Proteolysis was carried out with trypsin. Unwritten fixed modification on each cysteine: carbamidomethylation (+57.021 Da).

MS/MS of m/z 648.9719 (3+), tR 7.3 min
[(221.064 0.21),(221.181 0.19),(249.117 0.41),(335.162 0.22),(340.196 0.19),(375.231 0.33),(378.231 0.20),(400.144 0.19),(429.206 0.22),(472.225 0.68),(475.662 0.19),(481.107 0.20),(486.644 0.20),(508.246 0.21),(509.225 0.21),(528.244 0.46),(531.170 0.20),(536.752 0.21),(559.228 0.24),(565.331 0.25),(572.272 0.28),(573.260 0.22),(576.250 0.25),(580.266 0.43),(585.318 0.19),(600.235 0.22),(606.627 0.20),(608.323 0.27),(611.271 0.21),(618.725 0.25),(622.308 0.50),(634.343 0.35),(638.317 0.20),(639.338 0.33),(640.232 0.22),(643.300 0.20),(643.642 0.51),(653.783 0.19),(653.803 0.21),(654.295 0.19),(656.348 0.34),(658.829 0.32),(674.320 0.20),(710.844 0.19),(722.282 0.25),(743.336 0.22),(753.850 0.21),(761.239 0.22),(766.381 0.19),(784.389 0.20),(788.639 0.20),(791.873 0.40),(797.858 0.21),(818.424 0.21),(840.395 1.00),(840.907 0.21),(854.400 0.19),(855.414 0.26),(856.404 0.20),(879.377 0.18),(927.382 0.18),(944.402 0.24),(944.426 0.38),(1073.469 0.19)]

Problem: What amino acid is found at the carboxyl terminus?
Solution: That is arginine (R).

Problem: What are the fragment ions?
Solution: 784.389 y6 | 944.426 y7 | 536.752 y8++ | 580.266 y9++ | 653.783 y10++ | 791.873 y12++ | 840.395 y13++ | 639.338 b5 | 927.382 y7-NH3 | 509.225 b4-NH3 | 622.308 b5-NH3 | 855.414 b7-H2O | 856.404 b7-NH3 | 643.300 parent-NH3+++

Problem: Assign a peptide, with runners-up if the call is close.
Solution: {"QHPYLFSQCQAIHCR": "very high"}